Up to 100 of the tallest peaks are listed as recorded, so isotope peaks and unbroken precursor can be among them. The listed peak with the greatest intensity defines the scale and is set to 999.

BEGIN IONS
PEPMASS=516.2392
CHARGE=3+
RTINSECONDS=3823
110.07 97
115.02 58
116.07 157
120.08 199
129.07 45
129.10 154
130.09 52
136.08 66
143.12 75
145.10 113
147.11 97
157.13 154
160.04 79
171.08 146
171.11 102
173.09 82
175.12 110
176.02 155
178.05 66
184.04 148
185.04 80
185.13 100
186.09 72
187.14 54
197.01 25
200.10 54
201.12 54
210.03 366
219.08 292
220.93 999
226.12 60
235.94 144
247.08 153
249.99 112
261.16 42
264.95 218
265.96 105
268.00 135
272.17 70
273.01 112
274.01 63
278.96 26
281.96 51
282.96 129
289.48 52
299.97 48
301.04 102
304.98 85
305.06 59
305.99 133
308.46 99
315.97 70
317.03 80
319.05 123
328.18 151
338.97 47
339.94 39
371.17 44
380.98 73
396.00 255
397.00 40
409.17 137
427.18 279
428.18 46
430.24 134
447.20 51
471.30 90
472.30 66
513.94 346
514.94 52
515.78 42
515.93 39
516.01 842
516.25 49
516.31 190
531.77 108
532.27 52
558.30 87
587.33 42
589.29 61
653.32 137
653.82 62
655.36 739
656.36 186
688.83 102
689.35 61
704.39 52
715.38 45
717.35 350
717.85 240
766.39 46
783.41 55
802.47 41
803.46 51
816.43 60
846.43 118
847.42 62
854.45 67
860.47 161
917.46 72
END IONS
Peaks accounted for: 175.12 -> y1, 272.17 -> y2, 430.24 -> y4, 558.30 -> y5, 655.36 -> y6, 328.18 -> y6++, 783.41 -> y7, 854.45 -> y8, 247.08 -> b2, 766.39 -> y7-NH3, 219.08 -> a2, 516.25 -> prec+++, 120.08 -> immonium F, 656.36 -> y6 isotope
First choice: DMFGGGQAQPQSAPR (confidence 0.99)
Mods: none
Chemical formula: C64H99N21O22S
Theoretical neutral mass: 1545.6994 Da
Precursor error: -2.4 ppm
Intensity explained: 19%
Backbone bonds with an ion: 8 of 14
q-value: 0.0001
Observed mass: 1545.696 Da

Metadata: Proteolytic enzyme: trypsin. The mass spectrometer used for acquisition was Q Exactive.